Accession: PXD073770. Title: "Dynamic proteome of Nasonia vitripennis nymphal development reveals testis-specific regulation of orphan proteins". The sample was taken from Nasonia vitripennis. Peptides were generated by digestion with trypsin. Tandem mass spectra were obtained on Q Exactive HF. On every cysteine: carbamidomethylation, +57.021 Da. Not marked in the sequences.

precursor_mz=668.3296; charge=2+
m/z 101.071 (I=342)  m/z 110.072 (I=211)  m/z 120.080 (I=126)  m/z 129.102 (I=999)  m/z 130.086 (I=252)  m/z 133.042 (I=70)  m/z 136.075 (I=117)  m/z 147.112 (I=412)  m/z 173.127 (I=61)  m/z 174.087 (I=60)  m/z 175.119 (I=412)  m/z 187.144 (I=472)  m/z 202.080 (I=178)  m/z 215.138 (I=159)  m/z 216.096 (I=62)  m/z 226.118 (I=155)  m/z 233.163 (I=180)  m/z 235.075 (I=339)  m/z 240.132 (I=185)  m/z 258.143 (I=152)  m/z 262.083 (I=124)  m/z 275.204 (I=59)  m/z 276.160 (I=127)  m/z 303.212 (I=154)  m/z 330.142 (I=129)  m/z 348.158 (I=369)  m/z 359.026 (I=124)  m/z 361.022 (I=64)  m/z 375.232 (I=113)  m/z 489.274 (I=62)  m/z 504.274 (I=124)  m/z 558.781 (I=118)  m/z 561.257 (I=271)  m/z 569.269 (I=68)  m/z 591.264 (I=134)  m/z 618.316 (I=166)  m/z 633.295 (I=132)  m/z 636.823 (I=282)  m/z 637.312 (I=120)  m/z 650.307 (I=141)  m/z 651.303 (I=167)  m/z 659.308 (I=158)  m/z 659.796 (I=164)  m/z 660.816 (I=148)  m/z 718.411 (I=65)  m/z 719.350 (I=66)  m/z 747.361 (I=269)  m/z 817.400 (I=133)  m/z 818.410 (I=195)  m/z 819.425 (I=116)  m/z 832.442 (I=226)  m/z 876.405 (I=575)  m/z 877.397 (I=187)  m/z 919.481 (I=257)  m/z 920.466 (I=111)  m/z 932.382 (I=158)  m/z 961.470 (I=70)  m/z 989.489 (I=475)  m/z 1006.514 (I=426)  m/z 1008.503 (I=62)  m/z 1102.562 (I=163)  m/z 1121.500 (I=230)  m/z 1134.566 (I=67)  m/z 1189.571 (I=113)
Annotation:
y1 175.119
y2 276.160
y3 375.232
y4 504.274
y6 718.411
y7 832.442
y8 919.481
y9 1006.514
y10 1134.566
b2 202.080
b3 330.142
y9-NH3 989.489
y10-H2O²⁺ 558.781
a2 174.087
precursor-H2O²⁺ 659.308
imm. Q 101.071
Leading candidate: NSQSSNTLEVTR - near certain, 99%
Molecular formula: C52H90N18O23; Monoisotopic mass: 1334.6426 Da; Mass error: +1.5 ppm; Explained intensity: 26%; Bonds covered: 9 of 11; Observed mass: 1334.645 Da